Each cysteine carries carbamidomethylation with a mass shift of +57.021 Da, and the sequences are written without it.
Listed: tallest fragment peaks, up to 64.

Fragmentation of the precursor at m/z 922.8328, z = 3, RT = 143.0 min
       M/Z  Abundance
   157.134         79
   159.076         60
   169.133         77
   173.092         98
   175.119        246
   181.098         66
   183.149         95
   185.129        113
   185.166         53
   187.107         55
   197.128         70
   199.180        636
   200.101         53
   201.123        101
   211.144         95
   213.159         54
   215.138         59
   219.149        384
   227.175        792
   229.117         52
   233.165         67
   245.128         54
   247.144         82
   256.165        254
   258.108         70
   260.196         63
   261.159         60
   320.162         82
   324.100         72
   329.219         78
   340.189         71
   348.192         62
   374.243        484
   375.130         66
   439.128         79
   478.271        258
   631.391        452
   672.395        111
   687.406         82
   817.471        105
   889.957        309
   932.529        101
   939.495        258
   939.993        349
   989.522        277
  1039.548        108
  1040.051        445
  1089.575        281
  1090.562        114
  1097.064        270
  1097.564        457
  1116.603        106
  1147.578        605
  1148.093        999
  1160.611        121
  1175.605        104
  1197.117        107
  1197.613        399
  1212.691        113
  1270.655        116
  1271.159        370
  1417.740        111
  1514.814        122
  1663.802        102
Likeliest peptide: LLFVTDTVVPVLTGEAGNTADLMLVR + a sodium ion in place of a proton (+21.982 Da) (site open)
Probability correct: 0.40
Measured neutral mass: 2765.477 Da
Peak assignments: {"b2+": 227.175, "a2+": 199.180, "y22++": 1147.578, "b3+": 374.243, "y21++ isotope": 1097.564, "y5+": 631.391, "y18++ isotope": 939.993, "y17++": 889.957, "y10+": 1089.575, "y21++": 1097.064, "y18++": 939.495, "y1+": 175.119, "y11+": 1160.611, "y24++": 1270.655, "y20++": 1039.548, "y23++": 1197.117, "y7+": 817.471, "int FVT": 348.192}

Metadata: Species in the dataset: Alteromonas macleodii and Ruegeria pomeroyi DSS-3. Recorded for this sample: strain: DSS-3; material: cells; medium: acetate. Proteins were proteolysed with trypsin. The mass spectrometer was Orbitrap Fusion.